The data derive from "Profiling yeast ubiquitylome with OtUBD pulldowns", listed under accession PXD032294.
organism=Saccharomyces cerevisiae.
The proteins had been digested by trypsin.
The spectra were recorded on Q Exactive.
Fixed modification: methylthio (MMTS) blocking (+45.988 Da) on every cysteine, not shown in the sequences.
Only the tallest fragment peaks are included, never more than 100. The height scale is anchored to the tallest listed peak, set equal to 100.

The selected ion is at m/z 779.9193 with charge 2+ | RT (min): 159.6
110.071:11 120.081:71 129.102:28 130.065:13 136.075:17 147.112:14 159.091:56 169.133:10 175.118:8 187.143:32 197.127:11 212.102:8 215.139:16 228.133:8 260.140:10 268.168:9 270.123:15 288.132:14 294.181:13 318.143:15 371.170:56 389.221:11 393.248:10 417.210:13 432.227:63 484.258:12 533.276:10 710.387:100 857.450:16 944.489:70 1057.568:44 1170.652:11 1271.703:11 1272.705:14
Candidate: WTTIISFPGYVFK
Confidence: 0.99
Mods: none
Formula: C79H111N15O18
Explained intensity: 81%
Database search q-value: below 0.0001
From protein: CDP-diacylglycerol--inositol 3-phosphatidyltransferase (PIS1, P06197)
Taxon: Saccharomyces cerevisiae
Stretches of unproven order: W1-T2, P8-Y10
Peak annotations:
710.387 y6
120.081 immonium F
944.489 y8
371.170 b3-H2O
159.091 immonium W
1057.568 y9
187.143 int TI-CO
129.102 y1-H2O
136.075 immonium Y
215.139 int TI
857.450 y7
318.143 int PGY
270.123 b2-H2O
288.132 b2
147.112 y1
1272.705 y11 M+1
417.210 int PGYV
294.181 y2
484.258 b4-H2O
1170.652 y10
1271.703 y11
197.127 int TI-H2O
393.248 y3
260.140 a2